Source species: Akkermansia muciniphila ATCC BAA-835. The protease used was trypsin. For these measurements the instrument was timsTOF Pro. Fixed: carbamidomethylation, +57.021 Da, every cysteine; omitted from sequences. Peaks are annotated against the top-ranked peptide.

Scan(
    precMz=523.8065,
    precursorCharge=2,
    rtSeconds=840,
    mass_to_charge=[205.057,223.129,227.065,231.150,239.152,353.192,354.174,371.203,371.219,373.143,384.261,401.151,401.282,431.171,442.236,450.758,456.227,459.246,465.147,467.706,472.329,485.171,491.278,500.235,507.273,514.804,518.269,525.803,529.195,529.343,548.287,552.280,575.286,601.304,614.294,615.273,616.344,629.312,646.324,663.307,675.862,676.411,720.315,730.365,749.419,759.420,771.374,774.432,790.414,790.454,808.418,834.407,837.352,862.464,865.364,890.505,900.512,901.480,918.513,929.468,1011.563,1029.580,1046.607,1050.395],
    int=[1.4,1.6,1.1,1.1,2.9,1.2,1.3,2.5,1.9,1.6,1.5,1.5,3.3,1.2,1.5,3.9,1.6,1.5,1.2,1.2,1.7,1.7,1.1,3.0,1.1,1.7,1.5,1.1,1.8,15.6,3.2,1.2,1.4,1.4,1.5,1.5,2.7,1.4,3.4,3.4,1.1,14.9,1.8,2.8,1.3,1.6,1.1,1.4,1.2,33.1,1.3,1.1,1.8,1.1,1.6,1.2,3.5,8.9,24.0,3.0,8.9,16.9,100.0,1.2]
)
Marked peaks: 239.152: b2-H2O, 353.192: b3-H2O, 354.174: b3-NH3, 371.203: b3, 384.261: y3-NH3, 401.282: y3, 472.329: y4, 514.804: precursor-H2O²⁺, 518.269: b4, 529.343: y5, 575.286: b5, 629.312: b6-NH3, 646.324: b6, 676.411: y6, 759.420: b7, 790.454: y7, 901.480: y8-NH3, 918.513: y8, 1046.607: precursor
Proposed peptide: KQNFGALLR (high, 99%)
Elemental formula: C47H79N15O12 | Calculated monoisotopic mass: 1045.6033 Da | Precursor mass error: -4.6 ppm | From protein: NAD kinase (nadK, B2UQM1) | Residues: 271-279 | Neutral mass: 1045.598 Da